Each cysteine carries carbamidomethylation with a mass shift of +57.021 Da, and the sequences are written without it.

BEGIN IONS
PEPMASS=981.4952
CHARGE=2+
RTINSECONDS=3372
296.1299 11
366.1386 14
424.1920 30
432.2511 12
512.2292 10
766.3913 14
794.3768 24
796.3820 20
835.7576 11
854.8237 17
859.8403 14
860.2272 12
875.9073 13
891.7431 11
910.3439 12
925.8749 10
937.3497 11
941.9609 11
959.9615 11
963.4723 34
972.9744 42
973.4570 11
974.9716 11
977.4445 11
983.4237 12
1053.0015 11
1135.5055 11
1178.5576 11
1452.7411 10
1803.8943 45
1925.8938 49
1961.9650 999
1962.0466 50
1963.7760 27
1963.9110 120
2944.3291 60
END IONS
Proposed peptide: ASHQSSPVPASFVEYTVR 60%
Observed mass: 1960.976 Da
Assigned peaks: 1803.89 (y16); 296.13 (b3); 424.19 (b4); 794.38 (b8); 1178.56 (b12-H2O); 972.97 (prec-NH3 2+); 1961.97 (prec)

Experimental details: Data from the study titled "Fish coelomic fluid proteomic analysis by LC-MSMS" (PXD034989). The study characterises the proteome of rainbow trout coelomic fluid and looks for proteins that explain why salmonid eggs stay viable after ovulation. Coelomic fluid from three salmonid species was compared with ovarian fluid from non-salmonid fishes. Rainbow trout coelomic fluid was also fractionated by gel filtration and anion exchange, and the fractions that preserved egg viability were analysed. Proteins were subjected to digestion with trypsin. Acquisition was done on timsTOF Pro.